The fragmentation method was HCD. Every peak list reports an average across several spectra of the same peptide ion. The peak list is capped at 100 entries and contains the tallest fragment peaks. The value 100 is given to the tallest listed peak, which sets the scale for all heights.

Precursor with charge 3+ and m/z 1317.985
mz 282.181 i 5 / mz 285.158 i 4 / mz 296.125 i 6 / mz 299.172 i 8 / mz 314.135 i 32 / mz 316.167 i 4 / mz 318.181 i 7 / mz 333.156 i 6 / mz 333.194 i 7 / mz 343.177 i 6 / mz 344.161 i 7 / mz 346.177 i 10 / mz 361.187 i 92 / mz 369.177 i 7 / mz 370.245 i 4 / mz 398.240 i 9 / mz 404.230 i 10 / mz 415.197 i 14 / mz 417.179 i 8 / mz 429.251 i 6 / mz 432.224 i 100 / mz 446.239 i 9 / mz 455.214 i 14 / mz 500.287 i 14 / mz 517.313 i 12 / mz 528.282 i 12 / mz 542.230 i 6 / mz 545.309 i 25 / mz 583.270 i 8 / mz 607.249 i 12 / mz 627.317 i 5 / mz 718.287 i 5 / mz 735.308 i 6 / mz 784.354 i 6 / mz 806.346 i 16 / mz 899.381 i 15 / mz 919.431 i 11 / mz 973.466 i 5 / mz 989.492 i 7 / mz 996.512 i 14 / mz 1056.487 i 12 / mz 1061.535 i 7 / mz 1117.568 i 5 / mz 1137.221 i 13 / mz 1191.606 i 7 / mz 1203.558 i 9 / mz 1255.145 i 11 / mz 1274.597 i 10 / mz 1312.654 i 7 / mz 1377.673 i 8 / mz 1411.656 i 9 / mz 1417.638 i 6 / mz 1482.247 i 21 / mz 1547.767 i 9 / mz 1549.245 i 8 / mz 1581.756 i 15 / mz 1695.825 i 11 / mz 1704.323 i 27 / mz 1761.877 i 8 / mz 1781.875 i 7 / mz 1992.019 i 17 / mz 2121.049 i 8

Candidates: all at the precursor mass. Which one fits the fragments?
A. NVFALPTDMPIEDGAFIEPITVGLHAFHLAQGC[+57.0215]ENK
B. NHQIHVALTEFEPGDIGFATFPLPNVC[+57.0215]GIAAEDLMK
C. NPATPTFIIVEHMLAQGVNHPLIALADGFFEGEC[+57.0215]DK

It's A: NVFALPTDMPIEDGAFIEPITVGLHAFHLAQGC[+57.0215]ENK.

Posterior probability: 0.99
Fragment assignments: y_5 at 607.249, y_6 at 735.308, y_7 at 806.346, y_8 at 919.431, y_9 at 1056.487, y_10 at 1203.558, y_11 at 1274.597, y_12 at 1411.656, y_14 at 1581.756, y_16 at 1781.875, y_18 at 1992.019, y_18++ at 996.512, y_19 at 2121.049, y_20++ at 1117.568, y_23++ at 1255.145, y_24++ at 1312.654, y_27++ at 1482.247, y_28++ at 1547.767, y_31++ at 1704.323, b_3 at 361.187, b_4 at 432.224, b_5 at 545.309, y_6-NH3 at 718.287, y_31-NH3++ at 1695.825, b_3-H2O at 343.177, b_3-NH3 at 344.161, b_4-NH3 at 415.197, b_5-NH3 at 528.282, a_3 at 333.194, a_4 at 404.230, a_5 at 517.313, int ALP at 282.181, int PTD-H2O at 296.125, int PTD at 314.135, int VFA at 318.181, int FALP at 429.251, int PIED at 455.214, int PTDMP at 542.230, int PIEDGA at 583.270